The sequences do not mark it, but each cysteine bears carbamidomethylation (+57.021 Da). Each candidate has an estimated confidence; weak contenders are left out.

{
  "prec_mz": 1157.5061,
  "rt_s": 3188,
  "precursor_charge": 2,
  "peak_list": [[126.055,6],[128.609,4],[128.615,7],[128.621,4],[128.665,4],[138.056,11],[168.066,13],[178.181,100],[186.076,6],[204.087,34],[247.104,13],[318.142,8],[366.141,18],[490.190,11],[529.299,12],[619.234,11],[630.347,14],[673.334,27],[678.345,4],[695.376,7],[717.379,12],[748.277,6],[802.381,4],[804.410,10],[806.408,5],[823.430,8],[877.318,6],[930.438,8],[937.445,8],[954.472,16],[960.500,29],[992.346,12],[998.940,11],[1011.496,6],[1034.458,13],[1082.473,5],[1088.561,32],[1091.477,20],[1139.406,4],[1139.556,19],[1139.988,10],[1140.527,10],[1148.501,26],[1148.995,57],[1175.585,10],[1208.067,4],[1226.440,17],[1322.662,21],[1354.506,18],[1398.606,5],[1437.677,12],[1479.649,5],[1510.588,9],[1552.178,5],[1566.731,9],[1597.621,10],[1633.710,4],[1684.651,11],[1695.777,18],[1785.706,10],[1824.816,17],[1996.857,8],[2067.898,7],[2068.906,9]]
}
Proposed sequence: KVSDVTSSGVQSFDEEEGDANN (99%)
Elemental formula: C93H144N26O43
Monoisotopic mass: 2312.9881 Da
Error: +4.1 ppm
Cleavages seen: 15 of 21
Organism: Mus musculus
Measured neutral mass: 2312.998 Da
Residues whose order the peaks leave open: K1-V5, G9-V10, G18-D19
Matched peaks: 1148.995 is parent-17^2+; 1088.561 is b11; 960.500 is b10; 1148.501 is parent-18^2+; 1322.662 is b13; 1091.477 is b21^2+; 1695.777 is b16; 1354.506 is y12; 1226.440 is y11; 1824.816 is b17; 630.347 is b6; 1034.458 is b20^2+; 247.104 is y2; 717.379 is b7; 992.346 is y9; 1437.677 is b14; 529.299 is b5; 998.940 is b19^2+; 619.234 is y6; 490.190 is y5; 1684.651 is y16; 1785.706 is y17; 1175.585 is b12; 804.410 is b8; 1597.621 is y15; 2068.906 is b20 13C; 1566.731 is b15; 1510.588 is y14; 1996.857 is b19; 318.142 is y3; 2067.898 is b20; 748.277 is y7; 877.318 is y8; 1082.473 is b21-18^2+; 1139.406 is y10

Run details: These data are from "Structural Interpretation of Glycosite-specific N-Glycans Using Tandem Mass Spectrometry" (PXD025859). Conditions of this sample: organism: Mus musculus; material: brain; treatment: fucosidase. Protease for the digest: trypsin. MS/MS on Orbitrap Fusion Lumos, fragmentation by HCD.